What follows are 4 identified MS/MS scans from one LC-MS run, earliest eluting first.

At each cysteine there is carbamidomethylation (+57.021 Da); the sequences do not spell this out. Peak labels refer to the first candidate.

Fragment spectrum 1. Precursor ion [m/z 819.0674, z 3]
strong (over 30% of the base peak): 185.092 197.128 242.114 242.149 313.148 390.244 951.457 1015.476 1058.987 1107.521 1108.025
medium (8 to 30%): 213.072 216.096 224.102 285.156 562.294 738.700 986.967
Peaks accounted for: 185.092 PS internal, 197.128 VP internal, 216.096 SGA internal, 224.102 PSG-H2O internal, 242.114 PSG internal, 242.149 b3, 313.148 PSGA internal, 390.244 y3, 562.294 y5, 951.457 y17^2+, 986.967 y18^2+, 1015.476 y19^2+, 1058.987 y20^2+, 1107.521 y21^2+, 1108.025 y21^2+ iso1
Match: AAVPSGASTGAFEAYELRDGDKSR (prob. 0.90)

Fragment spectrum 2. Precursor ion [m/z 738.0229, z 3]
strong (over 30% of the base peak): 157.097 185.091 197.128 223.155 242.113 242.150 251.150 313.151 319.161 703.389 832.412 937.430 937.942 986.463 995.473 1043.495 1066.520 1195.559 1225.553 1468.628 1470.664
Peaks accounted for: 242.113 PSG internal, 242.150 b3, 313.151 PSGA internal, 319.161 y3, 832.412 y7, 937.430 y18^2+, 995.473 y8, 1066.520 y9, 1195.559 y10, 1470.664 y13
Match: AAVPSGASTGAFEAYELRDGDK (prob. 0.90)

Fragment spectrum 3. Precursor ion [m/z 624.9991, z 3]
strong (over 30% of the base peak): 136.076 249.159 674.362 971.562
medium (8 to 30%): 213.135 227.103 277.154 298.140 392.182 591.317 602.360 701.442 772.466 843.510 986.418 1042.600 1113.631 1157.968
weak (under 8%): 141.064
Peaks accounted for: 136.076 immonium Y, 227.103 PE internal, 249.159 a2, 277.154 b2, 298.140 PEA internal, 392.182 b3, 602.360 y6, 772.466 y8, 843.510 y9, 971.562 y11, 1042.600 y12, 1113.631 y13
Match: YLDPEAAAAGAAAVAAQGKK (prob. 0.90)

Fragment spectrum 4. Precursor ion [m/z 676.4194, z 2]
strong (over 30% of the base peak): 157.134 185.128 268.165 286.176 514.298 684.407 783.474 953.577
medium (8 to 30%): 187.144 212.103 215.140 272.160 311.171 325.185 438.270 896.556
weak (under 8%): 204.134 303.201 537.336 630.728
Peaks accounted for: 157.134 a2, 185.128 b2, 187.144 LT-CO internal, 204.134 y2, 212.103 PN internal, 215.140 LT internal, 268.165 b3-H2O, 272.160 TIG internal, 286.176 b3, 303.201 y3, 311.171 PNV internal, 325.185 LPN internal, 438.270 b5-H2O, 514.298 y5, 684.407 y7, 783.474 y8, 896.556 y9, 953.577 y10
Match: ALTIGIVGLPNVGK (prob. 0.99)

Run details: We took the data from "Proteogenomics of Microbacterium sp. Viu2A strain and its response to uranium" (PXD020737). Origin (species): Microbacterium sp. Recorded for this sample: strain: Viu2A. For digestion, trypsin was used. Acquisition instrument: Q Exactive HF.